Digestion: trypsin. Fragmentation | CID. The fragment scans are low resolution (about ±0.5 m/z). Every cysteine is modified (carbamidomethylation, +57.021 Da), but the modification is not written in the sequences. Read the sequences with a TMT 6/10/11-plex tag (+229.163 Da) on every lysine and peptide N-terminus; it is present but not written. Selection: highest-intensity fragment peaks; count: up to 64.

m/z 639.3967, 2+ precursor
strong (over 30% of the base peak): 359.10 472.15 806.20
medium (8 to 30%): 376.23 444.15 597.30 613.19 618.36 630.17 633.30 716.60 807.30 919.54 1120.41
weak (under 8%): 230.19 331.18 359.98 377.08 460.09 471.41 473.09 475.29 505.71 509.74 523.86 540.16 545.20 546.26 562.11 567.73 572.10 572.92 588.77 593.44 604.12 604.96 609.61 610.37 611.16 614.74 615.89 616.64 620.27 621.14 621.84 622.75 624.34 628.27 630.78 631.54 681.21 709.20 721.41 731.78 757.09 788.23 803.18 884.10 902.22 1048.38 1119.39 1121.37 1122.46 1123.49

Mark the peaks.
376.23 is y1 +K, 475.29 is y2 +V, 562.11 is y3 +S, 709.20 is y4 +F, 806.20 is y5 +P, 919.54 is y6 +I, 359.10 is b1 +E, 472.15 is b2 +I, 545.20 is y3-NH3, 331.18 is a1, 444.15 is a2, 630.17 is parent-H2O++, 359.98 is b1 13C, 377.08 is y1 13C, 473.09 is b2 13C, 546.26 is y3-NH3 13C, 807.30 is y5 13C

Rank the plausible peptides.
1) EIPFSVK (0.99)

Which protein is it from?
Protein kinase C binding protein 1 (Zmynd8, Q80Y82), residues 351 to 357.

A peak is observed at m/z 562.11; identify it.
The peak at m/z 562.11 is y3: the last 3 residues (SVK), charge 1+.

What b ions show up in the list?
b1 and b2.

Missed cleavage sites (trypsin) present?
The peptide contains none.